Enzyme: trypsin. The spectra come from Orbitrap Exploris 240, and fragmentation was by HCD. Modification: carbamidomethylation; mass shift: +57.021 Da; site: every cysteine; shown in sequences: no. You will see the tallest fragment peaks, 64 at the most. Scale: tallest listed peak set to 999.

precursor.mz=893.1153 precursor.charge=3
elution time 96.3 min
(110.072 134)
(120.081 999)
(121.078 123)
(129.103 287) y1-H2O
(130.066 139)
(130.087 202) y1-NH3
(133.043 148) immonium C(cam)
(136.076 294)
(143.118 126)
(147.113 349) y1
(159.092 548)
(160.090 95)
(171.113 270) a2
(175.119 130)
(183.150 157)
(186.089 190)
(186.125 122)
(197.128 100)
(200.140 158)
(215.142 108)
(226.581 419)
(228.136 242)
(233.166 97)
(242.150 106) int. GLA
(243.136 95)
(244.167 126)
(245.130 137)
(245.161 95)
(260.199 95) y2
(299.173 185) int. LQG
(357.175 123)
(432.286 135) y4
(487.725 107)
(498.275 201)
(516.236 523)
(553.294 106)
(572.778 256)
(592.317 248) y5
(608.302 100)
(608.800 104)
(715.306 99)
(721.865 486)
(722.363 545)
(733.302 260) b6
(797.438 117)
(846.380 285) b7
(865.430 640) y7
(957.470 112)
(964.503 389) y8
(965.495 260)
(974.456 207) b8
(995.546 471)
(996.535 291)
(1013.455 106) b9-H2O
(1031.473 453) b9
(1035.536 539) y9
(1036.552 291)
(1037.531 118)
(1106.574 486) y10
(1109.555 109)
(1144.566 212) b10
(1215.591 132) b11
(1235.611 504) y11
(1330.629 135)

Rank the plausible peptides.
1) TPCCTLLQGLANLEAAVCLCTALK (98%)

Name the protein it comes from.
At2g45180 (At2g45180, Q42044), residues 79 to 102.

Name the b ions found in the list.
b6, b7, b8, b9, b10 and b11.